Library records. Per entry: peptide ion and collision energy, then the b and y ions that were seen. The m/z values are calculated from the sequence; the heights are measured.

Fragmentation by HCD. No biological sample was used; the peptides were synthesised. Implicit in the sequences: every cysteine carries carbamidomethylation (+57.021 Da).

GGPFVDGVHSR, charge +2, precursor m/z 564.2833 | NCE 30
670.33,100 <y6>
769.40,61 <y7>
507.26,58 <y9++>
555.30,53 <y5>
916.46,26 <y8>
212.10,23 <b3>
359.17,18 <b4>
399.21,17 <y3>
262.15,14 <y2>
458.24,11 <b5>
175.12,8 <y1>
535.77,7 <y10++>
458.74,5 <y8++>
866.42,4 <b9>
1013.52,2 <y9>
573.27,1 <b6>
115.05,1 <b2>

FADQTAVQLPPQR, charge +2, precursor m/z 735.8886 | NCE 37
497.28,100 <y4>
837.49,35 <y7>
908.53,34 <y8>
1009.58,28 <y9>
738.43,24 <y6>
610.37,22 <y5>
219.11,20 <b2>
175.12,17 <y1>
400.23,16 <y3>
334.14,11 <b3>
1252.66,7 <y11>
1137.64,5 <y10>

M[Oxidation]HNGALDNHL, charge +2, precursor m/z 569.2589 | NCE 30
853.42,100 <y8>
285.10,97 <b2>
739.37,64 <y7>
869.36,53 <b8>
269.16,50 <y2>
503.71,49 <b9++>
383.20,40 <y3>
495.74,37 <y9++>
399.14,27 <b3>
755.31,24 <b7>
611.31,20 <y5>
498.23,18 <y4>
990.48,15 <y9>
527.20,14 <b5>
640.29,11 <b6>
682.35,10 <y6>
456.17,5 <b4>

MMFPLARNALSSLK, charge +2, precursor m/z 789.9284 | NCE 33
1169.70,100 <y11>
263.09,86 <b2>
585.35,85 <y11++>
147.11,66 <y1>
658.89,57 <y12++>
1319.66,34 <b12>
434.26,29 <y4>
260.20,27 <y2>
1316.77,26 <y12>
1432.74,25 <b13>
347.23,24 <y3>
724.41,21 <y13++>
1145.60,20 <b10>
410.16,20 <b3>
1232.63,18 <b11>
1032.51,17 <b9>
959.56,16 <y9>
888.53,11 <y8>
1447.81,8 <y13>
1072.65,8 <y10>
516.76,8 <b9++>
847.43,6 <b7>

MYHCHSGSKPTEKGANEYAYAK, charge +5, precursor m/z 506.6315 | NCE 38
218.15,100 <y2>
452.25,92 <y4>
147.11,86 <y1>
381.21,66 <y3>
615.31,35 <y5>
432.17,24 <b3>
721.35,13 <y13++>
744.36,12 <y6>
986.46,11 <y9>
557.92,10 <b15+++>
295.11,10 <b2>
544.72,8 <b9++>
836.37,7 <b15++>
557.78,6 <y10++>
772.34,6 <b13++>
708.30,5 <b12++>
365.13,5 <b5++>
858.40,5 <y7>
592.20,4 <b4>
729.26,4 <b5>
1088.44,4 <b9>
481.24,4 <y13+++>
308.16,4 <y5++>
672.83,4 <y12++>
480.68,3 <b8++>
408.65,3 <b6++>
226.63,3 <y4++>
534.24,3 <b14+++>

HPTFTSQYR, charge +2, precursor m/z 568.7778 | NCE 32
235.12,100 <b2>
999.49,62 <y8>
902.44,50 <y7>
801.39,34 <y6>
500.25,15 <y8++>
654.32,15 <y5>
175.12,13 <y1>
553.27,7 <y4>

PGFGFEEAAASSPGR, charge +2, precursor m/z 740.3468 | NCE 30
845.41,100 <y9>
716.37,95 <y8>
155.08,89 <b2>
974.45,86 <y10>
645.33,79 <y7>
1178.54,63 <y12>
574.29,58 <y6>
359.17,44 <b4>
503.26,42 <y5>
175.12,41 <y1>
302.15,36 <b3>
329.19,34 <y3>
635.28,26 <b6>
1382.63,26 <y14>
506.24,25 <b5>
416.23,24 <y4>
1121.52,22 <y11>
1325.61,19 <y13>
764.33,14 <b7>
906.40,11 <b9>
977.44,11 <b10>

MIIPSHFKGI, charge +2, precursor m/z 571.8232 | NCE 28
245.13,100 <b2>
785.43,93 <y7>
393.22,33 <y7++>
449.76,27 <y8++>
898.51,23 <y8>
358.22,12 <b3>
601.35,7 <y5>
688.38,6 <y6>
317.22,5 <y3>
464.29,4 <y4>
189.12,3 <y2>
1011.60,3 <y9>
132.10,1 <y1>
506.30,1 <y9++>
826.43,1 <b7>
344.69,1 <y6++>
954.52,1 <b8>
301.18,1 <y5++>
679.36,1 <b6>
455.27,1 <b4>

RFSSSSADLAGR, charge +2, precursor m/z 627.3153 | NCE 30
838.37,100 <b8>
416.26,90 <y4>
1097.52,24 <y11>
175.12,13 <y1>
1022.49,12 <b10>
1079.51,12 <b11>
951.45,11 <b9>
950.45,11 <y10>
419.69,4 <b8++>
863.42,4 <y9>
723.34,3 <b7>
476.23,3 <b9++>
531.29,3 <y5>
776.39,3 <y8>
689.36,2 <y7>
303.18,2 <y3>
304.18,1 <b2>
652.30,1 <b6>
565.27,1 <b5>
232.14,1 <y2>

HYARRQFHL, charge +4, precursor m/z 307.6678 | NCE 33
301.13,100 <b2>
132.10,81 <y1>
342.69,67 <b5++>
480.25,40 <b7++>
271.48,28 <b6+++>
406.72,26 <b6++>
264.64,26 <b4++>
269.16,19 <y2>
320.50,17 <b7+++>
372.17,10 <b3>
228.79,9 <b5+++>